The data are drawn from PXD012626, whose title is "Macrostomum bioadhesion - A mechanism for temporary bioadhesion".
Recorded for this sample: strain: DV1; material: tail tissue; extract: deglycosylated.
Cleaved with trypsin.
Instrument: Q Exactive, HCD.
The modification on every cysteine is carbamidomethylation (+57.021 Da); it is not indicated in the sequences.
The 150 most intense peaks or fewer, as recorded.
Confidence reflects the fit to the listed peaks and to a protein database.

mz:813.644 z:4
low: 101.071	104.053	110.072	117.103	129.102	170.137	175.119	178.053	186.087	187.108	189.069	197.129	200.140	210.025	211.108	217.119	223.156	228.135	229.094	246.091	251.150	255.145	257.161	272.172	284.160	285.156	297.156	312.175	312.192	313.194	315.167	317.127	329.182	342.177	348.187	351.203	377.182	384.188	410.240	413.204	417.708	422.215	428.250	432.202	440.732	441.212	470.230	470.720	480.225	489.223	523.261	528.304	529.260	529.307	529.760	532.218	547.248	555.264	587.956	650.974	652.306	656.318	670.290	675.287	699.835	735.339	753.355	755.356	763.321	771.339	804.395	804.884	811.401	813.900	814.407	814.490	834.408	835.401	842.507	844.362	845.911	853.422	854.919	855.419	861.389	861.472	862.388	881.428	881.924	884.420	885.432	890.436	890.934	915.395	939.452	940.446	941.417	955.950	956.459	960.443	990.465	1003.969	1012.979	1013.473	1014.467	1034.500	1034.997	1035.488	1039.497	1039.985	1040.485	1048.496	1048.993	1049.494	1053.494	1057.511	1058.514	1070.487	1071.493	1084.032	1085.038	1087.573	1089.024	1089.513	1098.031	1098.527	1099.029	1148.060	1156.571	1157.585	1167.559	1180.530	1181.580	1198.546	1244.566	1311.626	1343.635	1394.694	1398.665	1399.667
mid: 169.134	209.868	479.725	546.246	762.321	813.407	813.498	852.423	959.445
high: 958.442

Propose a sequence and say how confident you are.
#1 HLGNTETVSNKPTGQGSAMGGAVVPVSEGGCPR (99%)

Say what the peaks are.
101.071: imm Q, 104.053: imm M, 110.072: imm H, 169.134: internal VP-CO, 170.137: internal VP-CO M+1, 175.119: y1, 186.087: internal GQ, 187.108: internal VS, 189.069: internal MG, 197.129: internal VP, 223.156: a2, 228.135: internal GAV, 246.091: internal MGG, 251.150: b2, 255.145: y2-NH3, 272.172: y2, 284.160: internal PVS, 285.156: internal LGN, 317.127: internal AMGG, 377.182: b7 2+, 384.188: internal PTGQ, 413.204: internal PVSE, 417.708: b8-H2O 2+, 422.215: b4, 432.202: y3, 441.212: internal PTGQG, 470.230: b9 2+, 470.720: y9-H2O 2+, 479.725: y9 2+, 480.225: y9 2+ M+1, 489.223: y4, 523.261: b5, 529.260: y10 2+, 529.760: y10 2+ M+1, 546.246: y5, 547.248: y5 M+1, 652.306: b6, 675.287: y6, 735.339: b7-H2O, 753.355: b7, 762.321: y7, 763.321: y7 M+1, 811.401: b16 2+, 834.408: b8-H2O, 835.401: b8-NH3, 844.362: y8-NH3, 845.911: b17-H2O 2+, 852.423: b8, 853.422: b8 M+1, 854.919: b17 2+, 855.419: b17 2+ M+1, 861.389: y8, 862.388: y8 M+1, 881.428: b18-H2O 2+, 881.924: b18-H2O 2+ M+1, 890.436: b18 2+, 890.934: b18 2+ M+1, 939.452: b9, 941.417: y9-NH3, 955.950: b19 2+, 956.459: b19 2+ M+1, 958.442: y9, 959.445: y9 M+1, 960.443: y9 M+2, 1003.969: b21-H2O 2+, 1012.979: b21 2+, 1013.473: b21 2+ M+1, 1039.497: y10-H2O, 1039.985: b22-NH3 2+, 1040.485: b22-NH3 2+ M+1, 1048.496: b22 2+, 1048.993: b22 2+ M+1, 1049.494: b22 2+ M+2, 1053.494: b10, 1057.511: y10, 1058.514: y10 M+1, 1089.024: b23-H2O 2+, 1098.031: b23 2+, 1098.527: b23 2+ M+1, 1099.029: b23 2+ M+2, 1156.571: y11, 1157.585: y11 M+1

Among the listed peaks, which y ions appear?
y1, y2, y3, y4, y5, y6, y7, y8, y9, y10 and y11.

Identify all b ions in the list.
b2, b4, b5, b6, b7, b8, b9, b10, b16, b17, b18, b19, b21, b22 and b23.

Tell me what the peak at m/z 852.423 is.
Ion b8 is the peak at m/z 852.423: the first 8 residues (HLGNTETV), charge 1+.